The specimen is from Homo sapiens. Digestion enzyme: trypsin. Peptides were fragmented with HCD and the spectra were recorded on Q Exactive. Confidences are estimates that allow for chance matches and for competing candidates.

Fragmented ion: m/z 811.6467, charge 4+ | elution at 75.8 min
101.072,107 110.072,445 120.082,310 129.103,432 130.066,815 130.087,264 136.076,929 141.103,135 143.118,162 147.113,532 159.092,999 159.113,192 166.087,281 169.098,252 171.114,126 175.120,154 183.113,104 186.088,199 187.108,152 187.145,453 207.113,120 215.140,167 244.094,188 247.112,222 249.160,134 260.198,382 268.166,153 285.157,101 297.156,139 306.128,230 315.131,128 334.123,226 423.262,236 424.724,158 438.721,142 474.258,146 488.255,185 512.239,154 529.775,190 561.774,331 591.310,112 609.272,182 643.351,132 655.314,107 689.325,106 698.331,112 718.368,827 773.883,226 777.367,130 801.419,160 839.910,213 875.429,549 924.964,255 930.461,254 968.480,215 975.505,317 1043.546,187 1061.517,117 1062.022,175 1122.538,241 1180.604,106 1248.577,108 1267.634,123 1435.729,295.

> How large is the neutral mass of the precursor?
Subtract 1.00728 from the m/z and multiply the result by 4: 3242.558 Da.

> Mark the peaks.
159.092	Imm-W
136.076	Imm-Y
718.368	y13 2+
875.429	y16 2+
147.113	y1
110.072	Imm-H
129.103	y1-H2O
260.198	y2
561.774	b9 2+
975.505	b8
1435.729	y13
130.087	y1-NH3
924.964	y17 2+
930.461	y8
169.098	internal PA
1122.538	b9
423.262	y3
306.128	internal M[Oxidation]W-CO
773.883	y14-H2O 2+
334.123	internal M[Oxidation]W
247.112	internal VM[Oxidation]
968.480	y18 2+
839.910	y15 2+
186.088	internal AN
159.113	internal SV-CO
244.094	internal NE
1043.546	y9
488.255	b8 2+
609.272	b4
1062.022	y19 2+ iso1
143.118	internal AV-CO
801.419	y7
268.166	internal PAV
187.108	internal SV
438.721	b7 2+
141.103	internal PA-CO
643.351	y5
777.367	b6
315.131	internal ANE
171.114	internal AV
1267.634	y11
1061.517	y19 2+
698.331	b11 2+
689.325	b11-H2O 2+
1180.604	y10
285.157	y4-NH3 2+

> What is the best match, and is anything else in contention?
DK[GG]NHPAVVM[Oxidation]WSVANEPASHLESAGYYLK, very high

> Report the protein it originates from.
Beta-glucuronidase (GUSB, P08236), residues 437 to 464.

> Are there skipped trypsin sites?
Missed cleavages: none.